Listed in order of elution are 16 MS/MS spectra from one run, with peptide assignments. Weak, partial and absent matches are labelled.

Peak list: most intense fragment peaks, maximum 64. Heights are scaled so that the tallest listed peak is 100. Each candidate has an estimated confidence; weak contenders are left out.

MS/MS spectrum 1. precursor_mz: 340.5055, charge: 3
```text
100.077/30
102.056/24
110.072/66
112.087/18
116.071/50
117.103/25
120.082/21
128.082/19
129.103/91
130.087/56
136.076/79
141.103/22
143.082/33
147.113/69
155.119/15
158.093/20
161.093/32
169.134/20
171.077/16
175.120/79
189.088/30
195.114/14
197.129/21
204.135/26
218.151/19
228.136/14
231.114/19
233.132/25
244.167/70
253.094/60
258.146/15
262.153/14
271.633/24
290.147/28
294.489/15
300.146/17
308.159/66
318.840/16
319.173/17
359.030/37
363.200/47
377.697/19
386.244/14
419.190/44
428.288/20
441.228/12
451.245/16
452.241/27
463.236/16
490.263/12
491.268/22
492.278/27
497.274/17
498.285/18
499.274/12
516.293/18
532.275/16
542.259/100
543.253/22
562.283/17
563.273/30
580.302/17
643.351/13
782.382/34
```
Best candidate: unknown

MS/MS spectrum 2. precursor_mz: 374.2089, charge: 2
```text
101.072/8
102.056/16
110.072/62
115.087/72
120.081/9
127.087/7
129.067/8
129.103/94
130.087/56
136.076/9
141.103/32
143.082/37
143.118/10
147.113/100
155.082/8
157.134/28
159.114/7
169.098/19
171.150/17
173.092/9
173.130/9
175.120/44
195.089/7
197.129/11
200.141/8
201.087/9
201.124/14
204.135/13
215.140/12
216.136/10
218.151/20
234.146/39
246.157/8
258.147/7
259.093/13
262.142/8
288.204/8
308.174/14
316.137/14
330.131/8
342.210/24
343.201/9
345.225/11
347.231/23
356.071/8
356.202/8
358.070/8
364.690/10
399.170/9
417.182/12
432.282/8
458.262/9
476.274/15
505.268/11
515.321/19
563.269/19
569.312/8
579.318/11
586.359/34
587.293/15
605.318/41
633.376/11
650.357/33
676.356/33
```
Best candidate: PAM(+15.99)TIAK
Conf.: 0.99
Not ruled out: none found
What each peak is: 147.113 (y1), 218.151 (y2), 432.282 (y4), 579.318 (y5), 650.357 (y6), 169.098 (b2), 316.137 (b3), 417.182 (b4), 129.103 (y1-H2O), 130.087 (y1-NH3), 200.141 (y2-H2O), 201.124 (y2-NH3), 515.321 (y5-CH4SO), 586.359 (y6-CH4SO), 399.170 (b4-H2O), 141.103 (a2), 342.210 (prec-CH4SO++)

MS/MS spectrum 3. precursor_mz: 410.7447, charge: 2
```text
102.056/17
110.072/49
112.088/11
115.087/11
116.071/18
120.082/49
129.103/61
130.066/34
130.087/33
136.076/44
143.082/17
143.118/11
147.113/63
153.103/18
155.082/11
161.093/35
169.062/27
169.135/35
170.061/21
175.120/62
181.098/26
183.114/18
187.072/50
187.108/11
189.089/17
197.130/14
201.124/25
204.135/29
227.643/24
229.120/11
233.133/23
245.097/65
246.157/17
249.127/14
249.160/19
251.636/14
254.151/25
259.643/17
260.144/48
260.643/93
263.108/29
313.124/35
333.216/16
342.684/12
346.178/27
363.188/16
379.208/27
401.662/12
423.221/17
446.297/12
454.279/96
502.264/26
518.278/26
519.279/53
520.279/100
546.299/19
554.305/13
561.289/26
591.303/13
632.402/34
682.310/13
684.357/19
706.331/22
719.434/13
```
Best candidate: TSSVISVK
Conf.: 0.70
Not ruled out: none found
What each peak is: 147.113 (y1), 333.216 (y3), 446.297 (y4), 632.402 (y6), 719.434 (y7), 189.089 (b2), 129.103 (y1-H2O), 130.087 (y1-NH3), 161.093 (a2)

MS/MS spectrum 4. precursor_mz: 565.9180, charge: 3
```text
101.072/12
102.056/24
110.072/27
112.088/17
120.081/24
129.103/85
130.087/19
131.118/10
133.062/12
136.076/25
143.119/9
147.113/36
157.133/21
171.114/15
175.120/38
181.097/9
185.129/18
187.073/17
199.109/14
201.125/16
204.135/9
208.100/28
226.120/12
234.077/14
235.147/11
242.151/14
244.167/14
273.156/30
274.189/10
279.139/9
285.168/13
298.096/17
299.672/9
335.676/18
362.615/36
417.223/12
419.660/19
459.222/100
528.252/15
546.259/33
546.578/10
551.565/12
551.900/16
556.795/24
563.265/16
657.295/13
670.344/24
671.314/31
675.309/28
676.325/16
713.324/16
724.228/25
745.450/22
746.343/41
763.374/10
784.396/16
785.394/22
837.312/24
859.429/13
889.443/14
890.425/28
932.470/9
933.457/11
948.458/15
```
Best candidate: RQQEELLAEENQR and an iron(III) ion in place of three protons (+52.911 Da), position not fixed by the fragments
Conf.: 0.90
Not ruled out: none found
What each peak is: 175.120 (y1), 417.223 (y3), 546.259 (y4), 675.309 (y5), 746.343 (y6), 859.429 (y7), 285.168 (b2), 298.096 (b4++), 724.228 (b5), 362.615 (b5++), 837.312 (b6), 528.252 (y4-H2O), 657.295 (y5-H2O), 101.072 (Imm-Q), 102.056 (Imm-E), 112.088 (Imm-R-NH3)

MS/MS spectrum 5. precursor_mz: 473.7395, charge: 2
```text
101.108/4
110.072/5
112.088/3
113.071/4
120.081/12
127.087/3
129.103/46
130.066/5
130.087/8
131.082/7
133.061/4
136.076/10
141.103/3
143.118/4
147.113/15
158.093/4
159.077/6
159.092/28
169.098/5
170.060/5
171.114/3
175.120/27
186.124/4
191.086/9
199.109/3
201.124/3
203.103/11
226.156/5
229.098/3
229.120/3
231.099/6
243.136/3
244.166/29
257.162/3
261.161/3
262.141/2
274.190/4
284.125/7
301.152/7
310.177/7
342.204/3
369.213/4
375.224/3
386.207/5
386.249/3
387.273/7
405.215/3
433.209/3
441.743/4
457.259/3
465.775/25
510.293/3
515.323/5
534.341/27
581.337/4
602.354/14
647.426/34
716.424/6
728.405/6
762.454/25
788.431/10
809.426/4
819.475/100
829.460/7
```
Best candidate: M(+15.99)AFASIYK
Conf.: 0.85
Not ruled out: none found
What each peak is: 147.113 (y1), 310.177 (y2), 510.293 (y4), 581.337 (y5), 728.405 (y6), 129.103 (y1-H2O), 130.087 (y1-NH3), 191.086 (a2), 441.743 (prec-CH4SO++), 101.108 (Imm-K), 120.081 (Imm-F), 136.076 (Imm-Y)

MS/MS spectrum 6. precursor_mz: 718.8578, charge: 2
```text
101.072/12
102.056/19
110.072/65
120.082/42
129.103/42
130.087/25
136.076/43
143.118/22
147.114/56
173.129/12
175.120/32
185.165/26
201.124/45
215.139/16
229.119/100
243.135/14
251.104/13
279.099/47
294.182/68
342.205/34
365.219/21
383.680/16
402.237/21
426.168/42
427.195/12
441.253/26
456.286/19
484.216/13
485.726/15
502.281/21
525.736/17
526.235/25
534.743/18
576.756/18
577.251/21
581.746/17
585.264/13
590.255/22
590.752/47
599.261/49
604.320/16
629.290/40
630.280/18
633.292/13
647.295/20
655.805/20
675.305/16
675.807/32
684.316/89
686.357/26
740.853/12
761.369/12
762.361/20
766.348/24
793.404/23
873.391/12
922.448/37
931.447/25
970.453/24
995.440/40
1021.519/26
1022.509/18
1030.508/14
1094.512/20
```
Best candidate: VEIVSM(+15.99)LQEDEK isolated at M+1
Conf.: 0.80
Not ruled out: none found
What each peak is: 147.114 (y1), 761.369 (y6), 995.440 (y8), 1094.512 (y9), 229.119 (b2), 342.205 (b3), 129.103 (y1-H2O), 130.087 (y1-NH3), 630.280 (y5-H2O), 931.447 (y8-CH4SO), 1030.508 (y9-CH4SO), 201.124 (a2), 686.357 (prec-CH4SO++), 101.072 (Imm-Q), 102.056 (Imm-E)

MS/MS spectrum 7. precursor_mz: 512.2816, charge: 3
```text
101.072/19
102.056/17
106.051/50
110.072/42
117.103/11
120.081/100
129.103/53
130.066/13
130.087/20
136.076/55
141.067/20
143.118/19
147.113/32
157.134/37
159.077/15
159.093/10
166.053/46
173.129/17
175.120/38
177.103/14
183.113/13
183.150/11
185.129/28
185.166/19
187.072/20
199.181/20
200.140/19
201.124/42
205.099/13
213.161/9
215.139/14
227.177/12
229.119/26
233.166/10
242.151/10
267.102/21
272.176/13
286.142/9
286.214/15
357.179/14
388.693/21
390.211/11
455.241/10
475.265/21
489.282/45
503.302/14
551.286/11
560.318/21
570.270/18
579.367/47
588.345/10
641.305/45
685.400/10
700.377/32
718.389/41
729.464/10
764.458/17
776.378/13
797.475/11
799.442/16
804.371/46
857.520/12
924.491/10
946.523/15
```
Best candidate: LAADTVFVGTAGTVGR
Conf.: 0.85
Not ruled out: none found
What each peak is: 175.120 (y1), 489.282 (y5), 560.318 (y6), 185.129 (b2), 718.389 (b7), 946.523 (y10-H2O), 700.377 (b7-H2O), 799.442 (b8-H2O), 157.134 (a2), 120.081 (Imm-F)

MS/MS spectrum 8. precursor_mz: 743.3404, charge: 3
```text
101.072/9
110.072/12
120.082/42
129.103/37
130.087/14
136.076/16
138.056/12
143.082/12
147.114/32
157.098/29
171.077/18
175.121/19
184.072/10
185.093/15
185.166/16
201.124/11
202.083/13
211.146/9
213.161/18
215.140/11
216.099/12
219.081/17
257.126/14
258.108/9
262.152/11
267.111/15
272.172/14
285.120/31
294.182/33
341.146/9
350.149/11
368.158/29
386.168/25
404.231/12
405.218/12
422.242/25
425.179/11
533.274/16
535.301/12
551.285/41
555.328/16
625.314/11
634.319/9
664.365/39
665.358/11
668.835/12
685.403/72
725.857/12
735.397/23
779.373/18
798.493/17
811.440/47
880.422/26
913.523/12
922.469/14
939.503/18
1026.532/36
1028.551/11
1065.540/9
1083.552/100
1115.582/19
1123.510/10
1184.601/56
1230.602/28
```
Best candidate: AM(+15.99)LSGPGQFAENETN(+0.98)EVNFR
Conf.: 0.75
Not ruled out: none found
What each peak is: 175.121 (y1), 535.301 (y4), 779.373 (y6), 880.422 (y7), 1123.510 (y9), 219.081 (b2), 101.072 (Imm-Q), 120.082 (Imm-F)

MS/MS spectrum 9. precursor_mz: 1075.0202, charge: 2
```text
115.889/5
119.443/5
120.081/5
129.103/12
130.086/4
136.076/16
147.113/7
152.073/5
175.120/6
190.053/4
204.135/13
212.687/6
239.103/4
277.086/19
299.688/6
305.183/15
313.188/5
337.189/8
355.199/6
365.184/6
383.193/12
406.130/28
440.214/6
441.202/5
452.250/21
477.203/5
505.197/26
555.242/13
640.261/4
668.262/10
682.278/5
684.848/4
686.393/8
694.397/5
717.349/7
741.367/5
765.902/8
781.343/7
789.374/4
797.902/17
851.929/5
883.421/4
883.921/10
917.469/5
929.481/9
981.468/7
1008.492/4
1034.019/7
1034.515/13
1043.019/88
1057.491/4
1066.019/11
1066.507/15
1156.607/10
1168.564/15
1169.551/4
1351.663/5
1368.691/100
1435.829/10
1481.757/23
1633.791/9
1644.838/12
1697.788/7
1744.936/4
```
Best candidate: M(+15.99)EEVYLPDNINEGQVQVR
Conf.: 0.90
Not ruled out: none found
What each peak is: 175.120 (y1), 686.393 (y6), 929.481 (y8), 1156.607 (y10), 1368.691 (y12), 684.848 (y12++), 1481.757 (y13), 1644.838 (y14), 277.086 (b2), 406.130 (b3), 505.197 (b4), 668.262 (b5), 781.343 (b6), 1351.663 (y12-NH3), 441.202 (b4-CH4SO), 717.349 (b6-CH4SO), 477.203 (a4), 640.261 (a5), 1043.019 (prec-CH4SO++), 1066.019 (prec-H2O++), 1066.507 (prec-NH3++), 440.214 (int. LPDN), 136.076 (Imm-Y)

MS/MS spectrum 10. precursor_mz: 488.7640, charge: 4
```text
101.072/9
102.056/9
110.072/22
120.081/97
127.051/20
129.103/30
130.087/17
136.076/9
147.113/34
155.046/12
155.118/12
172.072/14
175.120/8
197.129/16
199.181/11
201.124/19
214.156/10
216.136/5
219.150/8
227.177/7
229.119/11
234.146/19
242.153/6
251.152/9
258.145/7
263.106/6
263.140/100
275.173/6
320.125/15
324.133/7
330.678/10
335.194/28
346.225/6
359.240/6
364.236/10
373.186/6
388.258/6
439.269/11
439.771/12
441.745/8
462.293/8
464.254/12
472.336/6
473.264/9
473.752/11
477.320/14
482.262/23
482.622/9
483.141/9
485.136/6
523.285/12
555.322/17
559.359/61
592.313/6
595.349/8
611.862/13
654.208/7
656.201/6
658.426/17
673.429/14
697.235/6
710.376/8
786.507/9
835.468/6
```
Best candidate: HLLILDDSVEM(+15.99)EIRPR
Conf.: 0.65
Not ruled out: none found
What each peak is: 175.120 (y1), 251.152 (b2), 364.236 (b3), 477.320 (b4), 346.225 (b3-H2O), 102.056 (Imm-E), 110.072 (Imm-H)

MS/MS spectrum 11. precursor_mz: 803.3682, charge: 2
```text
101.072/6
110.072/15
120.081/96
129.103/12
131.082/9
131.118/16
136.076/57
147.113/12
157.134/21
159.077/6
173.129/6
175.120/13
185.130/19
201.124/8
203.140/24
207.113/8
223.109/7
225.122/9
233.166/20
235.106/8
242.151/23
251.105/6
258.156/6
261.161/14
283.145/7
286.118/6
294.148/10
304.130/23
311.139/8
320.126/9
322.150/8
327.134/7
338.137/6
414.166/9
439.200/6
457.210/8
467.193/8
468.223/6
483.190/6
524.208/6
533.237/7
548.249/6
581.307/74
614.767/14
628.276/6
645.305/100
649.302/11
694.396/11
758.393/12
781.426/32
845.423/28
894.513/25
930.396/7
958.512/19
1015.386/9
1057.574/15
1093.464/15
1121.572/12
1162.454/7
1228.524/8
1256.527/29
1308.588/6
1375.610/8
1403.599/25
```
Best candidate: LQEGYDHSYYFIA
Conf.: 0.80
Not ruled out: none found
What each peak is: 203.140 (y2), 242.151 (b2), 930.396 (b8), 1093.464 (b9), 1256.527 (b10), 1403.599 (b11), 185.130 (y2-H2O), 225.122 (b2-NH3), 1375.610 (a11), 414.166 (int. SYY), 101.072 (Imm-Q), 110.072 (Imm-H), 120.081 (Imm-F), 136.076 (Imm-Y)

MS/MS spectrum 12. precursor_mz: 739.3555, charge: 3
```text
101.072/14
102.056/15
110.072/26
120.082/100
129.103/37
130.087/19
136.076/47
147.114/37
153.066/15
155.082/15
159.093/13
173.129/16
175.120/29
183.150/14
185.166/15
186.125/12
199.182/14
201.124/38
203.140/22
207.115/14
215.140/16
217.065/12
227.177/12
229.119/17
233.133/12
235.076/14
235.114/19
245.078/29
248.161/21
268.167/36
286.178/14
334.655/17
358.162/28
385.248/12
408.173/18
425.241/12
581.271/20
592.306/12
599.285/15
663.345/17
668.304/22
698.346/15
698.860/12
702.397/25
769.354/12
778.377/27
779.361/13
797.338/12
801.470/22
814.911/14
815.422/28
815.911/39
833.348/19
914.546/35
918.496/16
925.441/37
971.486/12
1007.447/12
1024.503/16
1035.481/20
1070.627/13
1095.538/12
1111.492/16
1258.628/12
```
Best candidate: ATLVESSTSGFTPGGGGSSVSM(+15.99)IA
Conf.: 0.50
Not ruled out: ATLVESSTSGFTP(+15.99)GGGGSSVSMIA (0.10)
Too few site-determining ions to place the modification firmly.
What each peak is, taking the likeliest candidate: 203.140 (y2), 1035.481 (y12), 286.178 (b3), 385.248 (b4), 155.082 (b2-H2O), 268.167 (b3-H2O), 102.056 (Imm-E), 120.082 (Imm-F)

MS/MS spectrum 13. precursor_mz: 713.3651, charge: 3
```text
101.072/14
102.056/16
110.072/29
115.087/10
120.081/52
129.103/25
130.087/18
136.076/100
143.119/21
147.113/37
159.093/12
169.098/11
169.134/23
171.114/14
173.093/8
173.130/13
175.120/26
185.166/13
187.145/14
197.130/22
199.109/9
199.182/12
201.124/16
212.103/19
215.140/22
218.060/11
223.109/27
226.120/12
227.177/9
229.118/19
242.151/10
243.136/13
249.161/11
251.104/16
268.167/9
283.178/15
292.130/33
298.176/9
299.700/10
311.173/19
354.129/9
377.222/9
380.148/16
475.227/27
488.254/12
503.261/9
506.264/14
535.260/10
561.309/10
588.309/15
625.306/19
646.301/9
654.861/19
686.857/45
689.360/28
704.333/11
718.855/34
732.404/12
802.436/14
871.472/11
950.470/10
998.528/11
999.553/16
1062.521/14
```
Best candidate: AGYITPVPGGVGPM(+15.99)TVAM(+31.99)LMK
Conf.: 0.30
Not ruled out: AGYITPVPGGVGPM(+15.99)TVAMLM(+31.99)K (0.05)
Too few site-determining ions to place the modification firmly.
What each peak is, taking the likeliest candidate: 147.113 (y1), 625.306 (y5), 535.260 (y9++), 718.855 (y14++), 292.130 (b3), 506.264 (b5), 129.103 (y1-H2O), 130.087 (y1-NH3), 503.261 (y9-CH4SO++), 686.857 (y14-CH4SO++), 488.254 (b5-H2O), 101.072 (a2), 212.103 (int. PGG), 298.176 (int. TPV), 311.173 (int. VPGG), 136.076 (Imm-Y)

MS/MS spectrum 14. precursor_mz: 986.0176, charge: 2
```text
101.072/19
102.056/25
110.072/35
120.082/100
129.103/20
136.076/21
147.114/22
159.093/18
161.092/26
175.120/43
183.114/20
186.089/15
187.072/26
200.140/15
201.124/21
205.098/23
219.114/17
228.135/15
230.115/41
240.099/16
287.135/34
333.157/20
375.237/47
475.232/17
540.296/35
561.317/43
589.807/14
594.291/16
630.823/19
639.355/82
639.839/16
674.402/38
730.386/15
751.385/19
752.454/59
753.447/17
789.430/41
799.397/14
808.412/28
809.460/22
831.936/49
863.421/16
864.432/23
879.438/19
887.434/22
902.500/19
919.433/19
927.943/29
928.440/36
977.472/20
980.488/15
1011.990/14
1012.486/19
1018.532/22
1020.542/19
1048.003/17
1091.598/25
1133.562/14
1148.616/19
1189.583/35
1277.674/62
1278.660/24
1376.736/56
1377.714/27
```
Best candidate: GLGHQVATDALVAMEKAMK isolated at M+1
Conf.: 0.35
Not ruled out: none found
What each peak is: 147.114 (y1), 808.412 (y7), 1091.598 (y10), 228.135 (b3), 879.438 (b9), 129.103 (y1-H2O), 730.386 (y14-H2O++), 200.140 (a3), 101.072 (Imm-Q), 102.056 (Imm-E), 110.072 (Imm-H)

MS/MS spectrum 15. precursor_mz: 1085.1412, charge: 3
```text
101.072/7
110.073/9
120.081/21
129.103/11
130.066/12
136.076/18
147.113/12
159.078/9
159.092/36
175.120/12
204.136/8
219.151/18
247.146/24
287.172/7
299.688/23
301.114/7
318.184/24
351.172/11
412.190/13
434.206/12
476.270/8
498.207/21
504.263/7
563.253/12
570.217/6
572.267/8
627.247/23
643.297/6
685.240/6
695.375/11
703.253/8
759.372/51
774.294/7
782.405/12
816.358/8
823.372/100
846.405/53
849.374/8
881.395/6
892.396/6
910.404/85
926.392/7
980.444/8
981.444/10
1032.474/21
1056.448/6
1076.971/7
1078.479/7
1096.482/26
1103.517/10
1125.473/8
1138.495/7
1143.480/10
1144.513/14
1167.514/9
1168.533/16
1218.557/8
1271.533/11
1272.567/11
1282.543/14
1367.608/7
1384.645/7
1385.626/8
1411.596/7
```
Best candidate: VFAWGM(+15.99)GTNYQLGTGQDEDAWSPVEM(+31.99)MGK
Conf.: 0.50
Not ruled out: VFAWGM(+15.99)GTNYQLGTGQDEDAWSPVEMM(+31.99)GK (0.40)
Too few site-determining ions to place the modification firmly.
What each peak is, taking the likeliest candidate: 147.113 (y1), 204.136 (y2), 498.207 (y4), 627.247 (y5), 823.372 (y7), 412.190 (y7++), 910.404 (y8), 1096.482 (y9), 1167.514 (y10), 1282.543 (y11), 1411.596 (y12), 247.146 (b2), 318.184 (b3), 504.263 (b4), 980.444 (b9), 1143.480 (b10), 1271.533 (b11), 1384.645 (b12), 129.103 (y1-H2O), 892.396 (y8-H2O), 1078.479 (y9-H2O), 926.392 (y17-H2O++), 1125.473 (b10-H2O), 1367.608 (b12-NH3), 219.151 (a2), 476.270 (a4), 159.078 (int. GT), 301.114 (int. GQD), 101.072 (Imm-Q), 120.081 (Imm-F), 136.076 (Imm-Y), 159.092 (Imm-W), 981.444 (b9 13C)

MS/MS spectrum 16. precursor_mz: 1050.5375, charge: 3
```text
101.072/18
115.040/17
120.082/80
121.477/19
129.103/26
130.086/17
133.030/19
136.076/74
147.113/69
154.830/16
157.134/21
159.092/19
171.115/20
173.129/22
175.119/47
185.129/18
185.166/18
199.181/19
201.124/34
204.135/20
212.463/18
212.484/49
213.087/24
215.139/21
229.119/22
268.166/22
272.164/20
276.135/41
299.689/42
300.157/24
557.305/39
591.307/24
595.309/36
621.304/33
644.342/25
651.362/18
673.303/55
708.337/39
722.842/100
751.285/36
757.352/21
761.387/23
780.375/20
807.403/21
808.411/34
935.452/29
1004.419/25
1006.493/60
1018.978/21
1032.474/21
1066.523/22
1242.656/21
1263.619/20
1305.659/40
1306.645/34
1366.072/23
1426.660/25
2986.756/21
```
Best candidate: DPDPDPNPGVINNVLATIGELAQVSGLEM(+15.99)R isolated at M+2
Conf.: 0.90
Not ruled out: none found
What each peak is: 175.119 (y1), 621.304 (y5), 708.337 (y6), 807.403 (y7), 935.452 (y8), 1006.493 (y9), 1305.659 (y12), 213.087 (b2), 751.285 (b7), 1004.419 (b10), 557.305 (y5-CH4SO), 1426.660 (b14-H2O), 300.157 (int. IGE), 101.072 (Imm-Q), 808.411 (y7 13C)

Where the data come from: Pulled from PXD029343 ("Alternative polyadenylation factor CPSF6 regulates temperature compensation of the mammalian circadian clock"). organism=Homo sapiens. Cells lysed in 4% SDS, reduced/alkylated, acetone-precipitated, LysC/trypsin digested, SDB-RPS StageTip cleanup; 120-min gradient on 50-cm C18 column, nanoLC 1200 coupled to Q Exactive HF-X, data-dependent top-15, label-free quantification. Conditions of this sample: strain: U-2 OS; material: cells. The protein sample was treated with trypsin for digestion. MS2 fragmentation method: HCD.